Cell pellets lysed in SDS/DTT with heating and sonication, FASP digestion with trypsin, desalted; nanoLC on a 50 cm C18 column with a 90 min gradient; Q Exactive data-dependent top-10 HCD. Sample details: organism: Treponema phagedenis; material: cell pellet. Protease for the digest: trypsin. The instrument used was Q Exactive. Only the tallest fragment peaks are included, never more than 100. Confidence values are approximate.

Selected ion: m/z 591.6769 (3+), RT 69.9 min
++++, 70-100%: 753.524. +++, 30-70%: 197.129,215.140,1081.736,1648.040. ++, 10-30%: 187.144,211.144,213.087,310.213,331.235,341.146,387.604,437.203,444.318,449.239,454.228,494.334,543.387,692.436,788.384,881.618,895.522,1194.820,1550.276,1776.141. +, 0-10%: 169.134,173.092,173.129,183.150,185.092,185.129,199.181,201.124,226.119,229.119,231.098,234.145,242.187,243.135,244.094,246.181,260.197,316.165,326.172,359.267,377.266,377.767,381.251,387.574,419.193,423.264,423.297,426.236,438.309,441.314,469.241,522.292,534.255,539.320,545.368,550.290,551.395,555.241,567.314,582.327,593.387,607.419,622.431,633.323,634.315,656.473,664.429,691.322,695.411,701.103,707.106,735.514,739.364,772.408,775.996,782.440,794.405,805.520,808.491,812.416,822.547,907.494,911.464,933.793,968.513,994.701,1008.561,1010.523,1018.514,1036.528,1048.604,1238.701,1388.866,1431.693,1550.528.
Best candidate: TKPSTPLNELFSVIVK
Certainty: 0.90
Mods: none; Calculated mass: 1772.0084 Da; Precursor error: +0.3 ppm; Matched intensity: 6%; From protein: Sugar transporter (FUT82_08705, A0A0B7GPF6)
Peaks accounted for: y2+ = 246.181, y3+ = 359.267, y4-NH3+ = 441.314, y5+ = 545.368, y6+ = 692.436, y7+ = 805.520, b9+ = 968.513, y9+ = 1048.604
Probably co-isolated: ELETIKPQDLISIKPIVIALK/4 at m/z 591.12, with b2+ = 243.135, y2+ = 260.197, y3+ = 331.235, y4+ = 444.318, y5+ = 543.387, y6+ = 656.473, y7+ = 753.524, y8+ = 881.618, y9+ = 994.701, y10+ = 1081.736, y11+ = 1194.820, y15+ = 1648.040, y16+ = 1776.141